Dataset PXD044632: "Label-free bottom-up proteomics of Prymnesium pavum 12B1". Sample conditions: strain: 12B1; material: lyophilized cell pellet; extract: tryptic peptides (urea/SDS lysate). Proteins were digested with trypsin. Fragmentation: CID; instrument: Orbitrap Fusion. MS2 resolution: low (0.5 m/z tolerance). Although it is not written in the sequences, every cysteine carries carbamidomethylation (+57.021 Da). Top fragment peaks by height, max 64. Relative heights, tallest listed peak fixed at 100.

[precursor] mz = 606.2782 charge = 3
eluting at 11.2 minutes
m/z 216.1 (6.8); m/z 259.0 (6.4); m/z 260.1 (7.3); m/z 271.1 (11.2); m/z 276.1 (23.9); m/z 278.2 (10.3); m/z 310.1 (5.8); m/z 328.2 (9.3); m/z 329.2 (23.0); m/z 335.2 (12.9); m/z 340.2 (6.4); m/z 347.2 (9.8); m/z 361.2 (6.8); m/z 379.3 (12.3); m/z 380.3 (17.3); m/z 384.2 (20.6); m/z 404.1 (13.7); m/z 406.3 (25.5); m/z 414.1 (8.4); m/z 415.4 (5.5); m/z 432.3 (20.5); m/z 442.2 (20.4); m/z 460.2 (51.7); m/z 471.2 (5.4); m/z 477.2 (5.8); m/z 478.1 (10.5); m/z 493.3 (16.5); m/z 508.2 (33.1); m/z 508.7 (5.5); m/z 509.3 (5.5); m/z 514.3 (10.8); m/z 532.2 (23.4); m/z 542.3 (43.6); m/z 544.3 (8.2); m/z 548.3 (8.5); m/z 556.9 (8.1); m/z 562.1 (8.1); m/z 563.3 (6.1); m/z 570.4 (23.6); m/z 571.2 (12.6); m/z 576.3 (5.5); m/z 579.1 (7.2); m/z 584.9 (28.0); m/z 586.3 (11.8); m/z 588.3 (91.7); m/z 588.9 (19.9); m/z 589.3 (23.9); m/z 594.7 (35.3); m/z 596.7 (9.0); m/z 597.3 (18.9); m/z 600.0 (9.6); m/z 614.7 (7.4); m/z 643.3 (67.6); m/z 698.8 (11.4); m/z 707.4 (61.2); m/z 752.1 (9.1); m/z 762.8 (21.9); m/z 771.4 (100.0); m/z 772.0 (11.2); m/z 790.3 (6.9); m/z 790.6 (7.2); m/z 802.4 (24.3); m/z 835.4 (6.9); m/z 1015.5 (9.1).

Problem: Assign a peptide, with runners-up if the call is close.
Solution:
1) M[Oxidation]QQQGGRPQGGQGNMAR [firm]

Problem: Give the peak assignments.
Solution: 259.0 = b2-NH3, 276.1 = b2, 404.1 = b3, 460.2 = y9++, 508.2 = y10++, 514.3 = b4-H2O or b9++, 532.2 = b4, 548.3 = y5, 586.3 = y11++, 614.7 = y12++, 643.3 = y13++, 707.4 = y14++, 771.4 = y15++, 790.3 = y8, 802.4 = b7, 835.4 = y16++, 1015.5 = y10

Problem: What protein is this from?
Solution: Polyadenylate-binding protein (AB1Y20_007523, A0AB34IY51), residues 461 to 477.

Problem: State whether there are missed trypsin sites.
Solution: No.

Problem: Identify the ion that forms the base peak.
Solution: The peak at m/z 771.4 comes from y15++, that is, the last 15 residues (QQGGRPQGGQGNMAR), charge 2+.

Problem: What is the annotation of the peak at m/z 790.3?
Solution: It is y8 at m/z 790.3: the last 8 residues (GGQGNMAR), charge 1+.